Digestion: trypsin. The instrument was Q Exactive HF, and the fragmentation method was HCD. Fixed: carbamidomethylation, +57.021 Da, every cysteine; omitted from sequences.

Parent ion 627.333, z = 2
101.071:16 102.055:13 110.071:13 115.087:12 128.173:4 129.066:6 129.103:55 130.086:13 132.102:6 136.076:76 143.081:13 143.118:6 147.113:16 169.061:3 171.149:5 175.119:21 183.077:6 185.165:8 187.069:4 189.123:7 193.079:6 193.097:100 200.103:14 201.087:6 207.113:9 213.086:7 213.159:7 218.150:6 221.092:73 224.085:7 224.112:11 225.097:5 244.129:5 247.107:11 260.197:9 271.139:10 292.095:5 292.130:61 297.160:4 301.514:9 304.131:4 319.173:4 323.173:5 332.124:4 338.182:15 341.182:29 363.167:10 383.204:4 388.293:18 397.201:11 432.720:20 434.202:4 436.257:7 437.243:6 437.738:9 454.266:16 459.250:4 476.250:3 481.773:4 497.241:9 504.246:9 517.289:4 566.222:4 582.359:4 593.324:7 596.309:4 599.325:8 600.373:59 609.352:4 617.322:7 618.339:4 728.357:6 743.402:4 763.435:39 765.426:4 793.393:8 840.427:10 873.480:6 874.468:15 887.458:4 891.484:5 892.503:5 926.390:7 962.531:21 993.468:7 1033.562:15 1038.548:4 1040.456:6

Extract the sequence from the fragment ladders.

For precursor m/z 627.333 and charge 2+: neutral mass 1252.651 Da.

y fragments, read from the C-terminus, starting with one water and one proton (19.018):
y1 147.113: +128.095 = K
y2 260.197: +113.084 = L/I
y3 388.293: +128.096 = K
y5 600.373: +212.080 = a gap that fits D + P (order open)
y6 763.435: +163.062 = Y
y8 962.531: +199.096 = a gap that fits A + Q (order open)
y9 1033.562: +71.031 = A
What is left from the last y ion to MH+: 220.10 = a gap that fits G + Y (order open)

b ladder, read from the N-terminal end, beginning with a proton (1.007):
b2 221.092: +220.085 = a gap that fits G + Y (order open)
b3 292.130: +71.038 = A
b4 363.167: +71.037 = A

From b 363.167, y 763.435 and the neutral mass: 128.06 = Q

Combined: [220.085 Da]AAQY[212.080 Da]KLK. These steps give only the mass of each gap. Any L could be I.

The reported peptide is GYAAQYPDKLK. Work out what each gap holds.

Gap 220.085 -> GY (220.085)
Gap 212.080 -> PD (212.080)
Its calculated mass is 1252.645 Da, and the precursor gives 1252.651.

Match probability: 99%
Peak assignments: y(1) at 147.11, y(2) at 260.20, y(3) at 388.29, y(5) at 600.37, y(6) at 763.44, y(8) at 962.53, y(8)(2+) at 481.77, y(9) at 1033.56, y(9)(2+) at 517.29, b(2) at 221.09, b(3) at 292.13, b(4) at 363.17, y(1)-18 at 129.10, y(1)-17 at 130.09, y(5)-18 at 582.36, y(7)-18 at 873.48, y(7)-17 at 874.47, y(7)-18(2+) at 437.24, y(7)-17(2+) at 437.74, a(2) at 193.10, internal-AA-28 at 115.09, internal-AA at 143.08, internal-AQ at 200.10, internal-PD at 213.09, internal-DK at 244.13, internal-AAQ at 271.14, internal-PDK at 341.18, internal-YAAQ at 434.20, internal-PDKL at 454.27, internal-YPDK at 504.25, imm Q at 101.07, imm Y at 136.08